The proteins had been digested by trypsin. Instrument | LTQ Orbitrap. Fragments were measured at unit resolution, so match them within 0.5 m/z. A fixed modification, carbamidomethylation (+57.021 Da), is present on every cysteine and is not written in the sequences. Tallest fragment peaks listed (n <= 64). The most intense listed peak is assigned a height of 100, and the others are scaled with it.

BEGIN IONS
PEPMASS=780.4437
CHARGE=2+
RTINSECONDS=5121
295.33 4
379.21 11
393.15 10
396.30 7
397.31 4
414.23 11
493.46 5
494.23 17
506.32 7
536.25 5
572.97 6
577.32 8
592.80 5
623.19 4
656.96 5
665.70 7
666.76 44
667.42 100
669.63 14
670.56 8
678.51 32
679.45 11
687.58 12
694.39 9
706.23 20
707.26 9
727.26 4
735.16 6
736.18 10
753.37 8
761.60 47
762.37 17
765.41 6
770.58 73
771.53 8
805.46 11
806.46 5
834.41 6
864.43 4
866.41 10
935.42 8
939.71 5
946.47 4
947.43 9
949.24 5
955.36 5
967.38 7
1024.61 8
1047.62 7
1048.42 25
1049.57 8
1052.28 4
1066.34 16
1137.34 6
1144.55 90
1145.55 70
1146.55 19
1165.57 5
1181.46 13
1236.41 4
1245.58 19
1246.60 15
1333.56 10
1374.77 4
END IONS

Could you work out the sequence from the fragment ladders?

Since the precursor at m/z 780.4437 has charge 2+, its neutral mass is 1558.873 Da.

y-ion series, C-terminus onward, starting at 19.018 (water plus a proton):
y? 379.21: +360.19 = a stretch that the mass alone does not identify
y? 494.23: +115.02 = D
y? 694.39: +200.16 = a gap that fits A + E, or L/I + S, or T + V (order open)
y? 864.43: +170.04 = a gap that fits A + V, or G + L/I (order open)
y? 1024.61: +160.18 = C(+57.02)
y? 1137.34: +112.73 = L/I
y? 1236.41: +99.07 = V
y? 1333.56: +97.15 = P
What is left from the last y ion to MH+: 226.32 = a gap that fits E + P, or L/I + L/I (order open)

Reading the b ions from the N-terminus, with a proton (1.007) as the start:
b? 536.25: +535.24 = a stretch that the mass alone does not identify
b? 753.37: +217.12 = a gap that fits C(+57.02) + G (order open)
b? 866.41: +113.04 = L/I
b? 967.38: +100.97 = T
b? 1066.34: +98.96 = V
b? 1181.46: +115.12 = D
Remaining mass between the last b ion and MH+ - H2O: 360.41 = a stretch that the mass alone does not identify

From b 753.37, y 864.43 and the neutral mass: 56.91 = G

From these steps alone: <226.32>PVLCGLTVD<360.19>. Each L may be isoleucine.

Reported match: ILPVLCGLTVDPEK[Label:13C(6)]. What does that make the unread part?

IL accounts for the 226.32 gap (calc. 226.168).
PEK[Label:13C(6)] accounts for the 360.19 gap (calc. 360.210).
Its calculated mass is 1558.874 Da, and the precursor gives 1558.873.

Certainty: 0.99
Annotation:
379.21	y3
494.23	y4
694.39	y6
864.43	y8
1024.61	y9
1137.34	y10
1236.41	y11
1333.56	y12
667.42	y12++
536.25	b5
753.37	b7
866.41	b8
967.38	b9
1066.34	b10
1181.46	b11
678.51	b6-H2O
1048.42	b10-H2O
679.45	b6-H2O isotope
1049.57	b10-H2O isotope